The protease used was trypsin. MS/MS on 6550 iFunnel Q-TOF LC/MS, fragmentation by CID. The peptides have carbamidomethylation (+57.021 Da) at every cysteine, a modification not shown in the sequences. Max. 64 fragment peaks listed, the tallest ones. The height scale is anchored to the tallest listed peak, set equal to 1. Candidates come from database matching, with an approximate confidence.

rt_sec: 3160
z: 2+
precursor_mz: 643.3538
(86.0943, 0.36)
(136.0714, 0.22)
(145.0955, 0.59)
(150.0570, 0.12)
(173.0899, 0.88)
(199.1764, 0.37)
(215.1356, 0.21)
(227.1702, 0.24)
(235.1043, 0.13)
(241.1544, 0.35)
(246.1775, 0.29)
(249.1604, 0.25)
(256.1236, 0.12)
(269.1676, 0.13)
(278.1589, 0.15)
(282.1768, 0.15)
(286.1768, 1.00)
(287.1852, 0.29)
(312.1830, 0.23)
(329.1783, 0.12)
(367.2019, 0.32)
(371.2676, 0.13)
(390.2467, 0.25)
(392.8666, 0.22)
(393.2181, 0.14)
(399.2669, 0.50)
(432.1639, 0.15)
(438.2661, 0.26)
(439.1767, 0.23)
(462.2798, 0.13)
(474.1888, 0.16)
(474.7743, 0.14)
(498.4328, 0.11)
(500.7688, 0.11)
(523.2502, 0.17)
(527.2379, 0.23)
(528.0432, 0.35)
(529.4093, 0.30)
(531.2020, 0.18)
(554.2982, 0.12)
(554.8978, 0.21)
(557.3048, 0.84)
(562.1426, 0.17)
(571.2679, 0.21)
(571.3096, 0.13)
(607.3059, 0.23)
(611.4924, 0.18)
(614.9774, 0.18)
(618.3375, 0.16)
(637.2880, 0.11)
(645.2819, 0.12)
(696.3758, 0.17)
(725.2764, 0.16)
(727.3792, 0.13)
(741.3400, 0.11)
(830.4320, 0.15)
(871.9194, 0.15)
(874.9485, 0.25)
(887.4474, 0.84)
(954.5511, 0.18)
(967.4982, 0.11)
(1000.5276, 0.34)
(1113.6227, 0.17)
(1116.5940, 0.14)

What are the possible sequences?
{"TALLGDAPSVDVK": "high"}

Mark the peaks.
b3	286.1768
b2	173.0899
y11 2+	557.3048
y9	887.4474
a2	145.0955
b4	399.2669
imm L/I	86.0943
y10	1000.5276
y2	246.1775
b5-H2O	438.2661
y11	1113.6227
y8	830.4320
a4	371.2676
b6	571.3096
y10 2+	500.7688

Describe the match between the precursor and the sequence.
The theoretical m/z is 643.3535, which gives an error of +0.4 ppm.

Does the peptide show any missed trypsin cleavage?
No missed cleavages.

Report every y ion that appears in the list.
y2, y8, y9, y10 and y11.